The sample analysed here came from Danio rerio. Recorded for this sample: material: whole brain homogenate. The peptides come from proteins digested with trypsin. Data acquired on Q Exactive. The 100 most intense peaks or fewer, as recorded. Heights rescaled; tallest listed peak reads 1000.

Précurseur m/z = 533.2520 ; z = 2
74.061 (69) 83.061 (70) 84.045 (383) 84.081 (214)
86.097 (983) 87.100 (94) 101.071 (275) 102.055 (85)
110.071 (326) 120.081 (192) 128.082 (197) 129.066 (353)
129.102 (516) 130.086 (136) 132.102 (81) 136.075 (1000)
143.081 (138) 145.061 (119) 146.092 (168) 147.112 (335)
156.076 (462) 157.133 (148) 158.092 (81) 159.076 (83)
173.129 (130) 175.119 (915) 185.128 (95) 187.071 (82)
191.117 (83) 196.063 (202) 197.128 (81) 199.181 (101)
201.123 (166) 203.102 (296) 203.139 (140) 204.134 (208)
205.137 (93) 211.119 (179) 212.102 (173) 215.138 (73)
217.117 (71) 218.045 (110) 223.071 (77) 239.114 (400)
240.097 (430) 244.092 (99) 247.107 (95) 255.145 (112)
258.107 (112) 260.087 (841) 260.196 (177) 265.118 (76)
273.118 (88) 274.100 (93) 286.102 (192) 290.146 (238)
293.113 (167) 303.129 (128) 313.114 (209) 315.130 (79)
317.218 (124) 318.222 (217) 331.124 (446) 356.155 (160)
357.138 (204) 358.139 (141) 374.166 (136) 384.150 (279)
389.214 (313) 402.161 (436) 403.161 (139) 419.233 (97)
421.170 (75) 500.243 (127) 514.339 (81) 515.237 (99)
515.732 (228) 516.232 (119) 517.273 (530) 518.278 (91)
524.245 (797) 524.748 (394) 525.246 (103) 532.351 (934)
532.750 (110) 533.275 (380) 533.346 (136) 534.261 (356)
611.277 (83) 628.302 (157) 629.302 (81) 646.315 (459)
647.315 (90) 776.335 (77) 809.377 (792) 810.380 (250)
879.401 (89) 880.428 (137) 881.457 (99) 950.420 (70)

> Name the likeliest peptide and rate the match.
QQYEQVDR - 99%

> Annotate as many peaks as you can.
m/z 175.119: y1
m/z 290.146: y2
m/z 389.214: y3
m/z 517.273: y4
m/z 646.315: y5
m/z 809.377: y6
m/z 158.092: y1-NH3
m/z 273.118: y2-NH3
m/z 500.243: y4-NH3
m/z 628.302: y5-H2O
m/z 239.114: b2-H2O
m/z 240.097: b2-NH3
m/z 101.071: a1
m/z 524.245: parent-H2O²⁺
m/z 403.161: internal-QYE-H2O
m/z 421.170: internal-QYE
m/z 84.045: Imm-E-H2O
m/z 102.055: Imm-E
m/z 136.075: Imm-Y
m/z 518.278: y4 isotope
m/z 524.748: parent-H2O²⁺ isotope
m/z 525.246: parent-H2O²⁺ 2nd isotope
m/z 629.302: y5-H2O isotope
m/z 647.315: y5 isotope
m/z 810.380: y6 isotope

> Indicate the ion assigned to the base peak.
The peak at m/z 136.075 belongs to Imm-Y, i.e. the immonium ion of tyrosine.

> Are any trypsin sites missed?
None were missed.